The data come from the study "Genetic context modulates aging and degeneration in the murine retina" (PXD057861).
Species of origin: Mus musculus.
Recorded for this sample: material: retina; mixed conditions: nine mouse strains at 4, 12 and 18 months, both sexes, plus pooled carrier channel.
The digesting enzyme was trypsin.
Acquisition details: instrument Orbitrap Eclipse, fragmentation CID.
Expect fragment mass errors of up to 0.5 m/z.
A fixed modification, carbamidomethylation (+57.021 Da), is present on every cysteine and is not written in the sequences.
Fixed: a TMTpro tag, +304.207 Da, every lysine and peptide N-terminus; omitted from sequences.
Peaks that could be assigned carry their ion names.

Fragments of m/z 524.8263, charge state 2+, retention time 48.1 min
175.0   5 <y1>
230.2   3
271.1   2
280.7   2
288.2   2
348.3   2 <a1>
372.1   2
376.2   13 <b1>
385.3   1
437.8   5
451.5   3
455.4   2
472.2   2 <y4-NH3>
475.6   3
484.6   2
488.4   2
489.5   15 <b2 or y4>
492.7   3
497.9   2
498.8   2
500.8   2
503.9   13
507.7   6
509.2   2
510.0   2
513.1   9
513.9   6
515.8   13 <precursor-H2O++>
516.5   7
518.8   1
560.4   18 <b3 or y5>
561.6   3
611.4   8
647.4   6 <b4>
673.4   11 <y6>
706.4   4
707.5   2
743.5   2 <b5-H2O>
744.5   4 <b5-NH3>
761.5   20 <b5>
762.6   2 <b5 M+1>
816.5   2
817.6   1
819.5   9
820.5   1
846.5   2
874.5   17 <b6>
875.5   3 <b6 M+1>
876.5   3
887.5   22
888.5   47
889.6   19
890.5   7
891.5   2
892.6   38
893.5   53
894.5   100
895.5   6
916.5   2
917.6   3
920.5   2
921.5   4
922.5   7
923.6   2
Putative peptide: ALASNLR 0.99
PTMs: only the fixed ones; Precursor mass error: +1.8 ppm; Intensity explained: 24%; Protein match: Aldehyde dehydrogenase, dimeric NADP-preferring (Aldh3a1, P47739); Organism: Mus musculus; Order not shown by the fragments: L2-S4